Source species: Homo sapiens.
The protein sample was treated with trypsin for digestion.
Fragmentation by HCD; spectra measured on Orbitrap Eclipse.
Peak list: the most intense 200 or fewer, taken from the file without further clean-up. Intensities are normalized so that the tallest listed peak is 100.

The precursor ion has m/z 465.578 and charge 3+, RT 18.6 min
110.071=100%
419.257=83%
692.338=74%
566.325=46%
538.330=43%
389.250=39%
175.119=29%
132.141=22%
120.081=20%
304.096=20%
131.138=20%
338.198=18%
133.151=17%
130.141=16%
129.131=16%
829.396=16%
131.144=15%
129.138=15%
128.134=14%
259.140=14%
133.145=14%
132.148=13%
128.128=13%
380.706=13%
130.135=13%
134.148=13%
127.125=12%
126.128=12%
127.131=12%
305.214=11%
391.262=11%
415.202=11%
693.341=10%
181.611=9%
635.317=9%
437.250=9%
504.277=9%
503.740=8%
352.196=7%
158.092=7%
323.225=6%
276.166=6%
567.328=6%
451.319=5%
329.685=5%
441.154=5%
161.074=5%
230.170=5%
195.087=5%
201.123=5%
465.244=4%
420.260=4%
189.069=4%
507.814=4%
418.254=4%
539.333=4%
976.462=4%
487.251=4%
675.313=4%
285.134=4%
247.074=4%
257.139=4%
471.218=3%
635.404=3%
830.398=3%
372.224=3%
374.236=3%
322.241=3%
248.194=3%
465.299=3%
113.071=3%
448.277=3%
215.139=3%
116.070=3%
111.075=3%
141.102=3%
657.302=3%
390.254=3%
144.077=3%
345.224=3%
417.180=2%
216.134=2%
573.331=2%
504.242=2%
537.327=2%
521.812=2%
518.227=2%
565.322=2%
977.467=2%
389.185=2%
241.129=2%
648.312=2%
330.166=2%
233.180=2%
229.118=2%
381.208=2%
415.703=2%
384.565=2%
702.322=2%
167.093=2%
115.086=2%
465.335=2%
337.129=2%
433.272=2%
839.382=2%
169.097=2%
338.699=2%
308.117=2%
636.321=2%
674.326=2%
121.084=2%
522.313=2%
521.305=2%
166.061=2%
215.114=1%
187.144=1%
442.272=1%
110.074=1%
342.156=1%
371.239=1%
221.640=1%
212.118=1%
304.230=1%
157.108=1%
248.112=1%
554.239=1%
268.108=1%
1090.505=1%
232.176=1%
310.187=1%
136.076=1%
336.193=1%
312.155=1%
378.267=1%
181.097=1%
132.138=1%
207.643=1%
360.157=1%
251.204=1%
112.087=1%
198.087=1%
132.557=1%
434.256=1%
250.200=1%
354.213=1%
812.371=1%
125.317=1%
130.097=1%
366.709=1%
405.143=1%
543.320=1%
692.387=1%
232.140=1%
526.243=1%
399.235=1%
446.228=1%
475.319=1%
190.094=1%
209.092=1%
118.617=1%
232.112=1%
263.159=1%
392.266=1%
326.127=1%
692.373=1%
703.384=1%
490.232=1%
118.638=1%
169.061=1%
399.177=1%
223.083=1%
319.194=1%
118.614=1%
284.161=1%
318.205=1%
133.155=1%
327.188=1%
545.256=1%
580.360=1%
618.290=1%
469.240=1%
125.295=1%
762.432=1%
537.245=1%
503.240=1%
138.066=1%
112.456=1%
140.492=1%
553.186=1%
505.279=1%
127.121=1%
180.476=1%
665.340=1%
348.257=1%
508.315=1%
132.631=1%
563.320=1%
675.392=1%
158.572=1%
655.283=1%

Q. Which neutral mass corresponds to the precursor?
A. Neutral mass = 3 × (m/z − 1.00728) = 1393.712 Da.

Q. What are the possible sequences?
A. [+304.2071]-NFHGMDLTR
Confidence: 0.99

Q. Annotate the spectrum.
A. 110.07: imm H, 111.08: imm H isotope, 112.09: imm R-NH3, 120.08: imm F, 121.08: imm F isotope, 126.13: tag reporter, 127.12: tag reporter, 127.13: tag reporter, 127.13: tag reporter, 128.13: tag reporter, 128.13: tag reporter, 129.13: tag reporter, 129.14: tag reporter, 130.14: tag reporter, 130.14: tag reporter, 131.14: tag reporter, 131.14: tag reporter, 132.14: tag reporter, 132.14: tag reporter, 132.15: tag reporter, 133.15: tag reporter, 133.15: tag reporter, 133.16: tag reporter, 134.15: tag reporter, 157.11: y1-H2O, 158.09: y1-NH3, 161.07: int. GM-CO, 167.09: int. HG-CO, 175.12: y1, 187.14: int. LT-CO, 189.07: int. GM, 195.09: int. HG, 201.12: int. DL-CO, 215.14: int. LT, 229.12: int. DL, 247.07: int. MD, 257.14: int. FH-CO, 259.14: y2-NH3, 276.17: y2, 285.13: int. FH, 304.10: int. GMD, 305.21: tag ion, 312.16: int. DLT-H2O, 326.13: int. HGM, 330.17: int. DLT, 342.16: int. FHG, 352.20: b3++, 360.16: int. MDL, 371.24: y3-H2O, 372.22: y3-NH3, 380.71: b4++, 381.21: b4++ isotope, 389.25: y3, 390.25: y3 isotope, 391.26: a1, 392.27: a1 isotope, 415.20: y7++, 415.70: y7++ isotope, 417.18: int. GMDL, 419.26: b1, 420.26: b1 isotope, 441.15: int. HGMD, 446.23: b5++, 487.25: y4-NH3, 503.74: b6++, 504.24: b6++ isotope, 504.28: y4, 505.28: y4 isotope, 538.33: a2, 539.33: a2 isotope, 566.33: b2, 567.33: b2 isotope, 618.29: y5-NH3, 635.32: y5, 636.32: y5 isotope, 674.33: y6-H2O, 675.31: y6-NH3, 675.39: a3, 692.34: y6, 693.34: y6 isotope, 703.38: b3, 812.37: y7-NH3, 829.40: y7, 830.40: y7 isotope, 976.46: y8, 977.47: y8 isotope

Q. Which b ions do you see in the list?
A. b1, b2, b3, b4, b5 and b6.

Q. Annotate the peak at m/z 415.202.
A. m/z 415.202 is identified as y7++, representing the last 7 residues (HGMDLTR), charge 2+.

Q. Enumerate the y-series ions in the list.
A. y1, y2, y3, y4, y5, y6, y7 and y8.